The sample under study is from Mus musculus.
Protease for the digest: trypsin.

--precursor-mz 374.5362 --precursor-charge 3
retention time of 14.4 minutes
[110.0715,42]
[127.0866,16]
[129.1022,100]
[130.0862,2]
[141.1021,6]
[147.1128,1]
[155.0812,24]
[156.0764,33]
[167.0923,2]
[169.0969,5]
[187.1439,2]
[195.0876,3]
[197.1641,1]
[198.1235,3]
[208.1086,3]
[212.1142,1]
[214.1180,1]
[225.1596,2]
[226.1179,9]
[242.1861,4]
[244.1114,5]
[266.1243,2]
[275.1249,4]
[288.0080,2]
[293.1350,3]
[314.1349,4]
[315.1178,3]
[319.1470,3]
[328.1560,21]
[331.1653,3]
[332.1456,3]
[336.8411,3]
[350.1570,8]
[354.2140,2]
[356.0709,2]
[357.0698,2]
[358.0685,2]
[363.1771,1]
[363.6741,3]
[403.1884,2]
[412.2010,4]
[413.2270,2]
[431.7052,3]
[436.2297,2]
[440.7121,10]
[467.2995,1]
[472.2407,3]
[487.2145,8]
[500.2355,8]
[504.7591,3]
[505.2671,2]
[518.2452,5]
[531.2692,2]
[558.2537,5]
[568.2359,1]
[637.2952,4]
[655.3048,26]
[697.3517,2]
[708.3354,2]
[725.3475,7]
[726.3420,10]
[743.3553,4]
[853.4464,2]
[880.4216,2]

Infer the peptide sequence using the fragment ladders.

The precursor at m/z 374.5362 with charge 3+ has a neutral mass of 1120.587 Da.

The y ions, taken from the C-terminus, build up from water plus a proton (19.018):
y1 156.0764: +137.0586 = H
y2 293.1350: +137.0586 = H
y3 350.1570: +57.0220 = G
y4 487.2145: +137.0575 = H
y5 558.2537: +71.0392 = A
y6 655.3048: +97.0511 = P
y7 726.3420: +71.0372 = A
y9 880.4216: +154.0796 = a gap consistent with G + P
MH+ exceeds the last y ion by 241.17, corresponding to a gap consistent with K + L/I

Take a proton (1.007) as the start and read the b series from the N-terminus:
b2 242.1861: +241.1788 = a gap consistent with K + L/I
b? 467.2995: +225.1134 = a gap consistent with P + Q

The steps fix [241.1788 Da][154.0796 Da]APAHGHH, where a mass stands for residues that they leave open.

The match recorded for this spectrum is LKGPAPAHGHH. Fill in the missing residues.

241.1788 Da is LK, whose residues add up to 241.179.
154.0796 Da is GP, whose residues add up to 154.074.
Total: 1120.589 Da calculated, 1120.587 Da from the precursor.

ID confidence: 99%
Labelled peaks: 110.0715 = immonium H, 127.0866 = int. GP-CO, 141.1021 = b3-H2O++, 155.0812 = int. GP, 156.0764 = y1+, 167.0923 = int. HG-CO, 169.0969 = int. PA, 195.0876 = int. HG, 225.1596 = b2-NH3+, 226.1179 = int. GPA, 242.1861 = b2+, 244.1114 = y4++, 266.1243 = int. AHG, 275.1249 = y2-H2O+, 293.1350 = y2+, 328.1560 = y6++, 332.1456 = y3-H2O+, 336.8411 = y10+++, 350.1570 = y3+, 354.2140 = int. KGPA, 363.1771 = int. PAHG, 363.6741 = y7++, 412.2010 = y8++, 440.7121 = y9++, 467.2995 = b5+, 487.2145 = y4+, 500.2355 = int. PAHGH, 504.7591 = y10++, 531.2692 = int. PAPAHG, 558.2537 = y5+, 655.3048 = y6+, 726.3420 = y7+, 880.4216 = y9+